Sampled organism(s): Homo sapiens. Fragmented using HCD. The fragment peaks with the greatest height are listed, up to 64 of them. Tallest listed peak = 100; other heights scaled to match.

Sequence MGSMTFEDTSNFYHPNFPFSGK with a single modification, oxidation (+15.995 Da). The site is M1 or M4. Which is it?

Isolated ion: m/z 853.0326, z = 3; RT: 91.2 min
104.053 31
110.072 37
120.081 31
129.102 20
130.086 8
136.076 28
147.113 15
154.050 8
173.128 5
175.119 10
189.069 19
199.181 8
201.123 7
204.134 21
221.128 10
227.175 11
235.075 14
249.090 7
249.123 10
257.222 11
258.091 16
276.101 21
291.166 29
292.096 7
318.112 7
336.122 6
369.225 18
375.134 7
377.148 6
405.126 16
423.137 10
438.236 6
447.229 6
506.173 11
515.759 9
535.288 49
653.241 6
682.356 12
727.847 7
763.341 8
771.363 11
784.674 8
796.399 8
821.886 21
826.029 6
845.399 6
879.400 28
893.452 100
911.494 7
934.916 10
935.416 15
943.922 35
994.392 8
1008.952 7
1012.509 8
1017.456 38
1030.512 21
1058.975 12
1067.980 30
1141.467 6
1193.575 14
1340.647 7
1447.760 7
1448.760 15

Placement on M4 fits b2 at 189.069 and b3 at 276.101; placement on M1 does not. The answer is M4, corresponding to MGSM[+15.9949]TFEDTSNFYHPNFPFSGK.

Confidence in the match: almost certain
Peak identities: 104.053 immonium M; 110.072 immonium H; 120.081 immonium F; 129.102 y1-18; 130.086 y1-17; 136.076 immonium Y; 147.113 y1; 189.069 b2; 204.134 y2; 221.128 internal-TF-28; 235.075 internal-SM[+15.9949]; 249.090 internal-M[+15.9949]T; 249.123 internal-TF; 258.091 b3-18; 276.101 b3; 291.166 y3; 292.096 internal-GSM[+15.9949]; 318.112 internal-SM[+15.9949]T-18; 336.122 internal-SM[+15.9949]T; 405.126 b4-18; 423.137 b4; 438.236 y4; 447.229 y8(2+); 506.173 b5-18; 515.759 y9(2+); 535.288 y5; 653.241 b6-18; 682.356 y6; 727.847 y12(2+); 771.363 y13(2+); 796.399 y7; 821.886 y14(2+); 879.400 y15(2+); 893.452 y8; 934.916 y16-18(2+); 935.416 y16-17(2+); 943.922 y16(2+); 1008.952 y17-17(2+); 1012.509 y9-18; 1017.456 y17(2+); 1030.512 y9; 1058.975 y18-18(2+); 1067.980 y18(2+); 1193.575 y10; 1340.647 y11